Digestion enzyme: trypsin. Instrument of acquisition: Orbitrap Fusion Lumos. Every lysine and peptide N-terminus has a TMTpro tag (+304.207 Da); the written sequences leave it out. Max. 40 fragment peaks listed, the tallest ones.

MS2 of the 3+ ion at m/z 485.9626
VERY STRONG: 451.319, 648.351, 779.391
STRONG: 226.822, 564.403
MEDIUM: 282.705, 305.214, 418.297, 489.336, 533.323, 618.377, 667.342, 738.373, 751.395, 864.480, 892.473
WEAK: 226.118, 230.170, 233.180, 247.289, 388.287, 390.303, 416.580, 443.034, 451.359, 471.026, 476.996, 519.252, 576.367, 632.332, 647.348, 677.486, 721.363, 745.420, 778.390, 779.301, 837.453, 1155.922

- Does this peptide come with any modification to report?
  Negative.

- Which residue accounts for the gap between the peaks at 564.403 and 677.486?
  Subtraction gives 113.083, which matches the residue mass of leucine or isoleucine (L/I) (113.084).

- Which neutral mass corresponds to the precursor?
  1454.866 Da, where the mass equals 3 times (m/z − 1.00728).

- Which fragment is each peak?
  282.705	y2²⁺
305.214	cleaved tag
390.303	a1
418.297	b1
451.319	y1
533.323	b2
564.403	y2
648.351	b3
677.486	y3
751.395	a4
779.391	b4
864.480	a5
892.473	b5

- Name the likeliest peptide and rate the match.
  LDDMLLK
Est. probability: 98%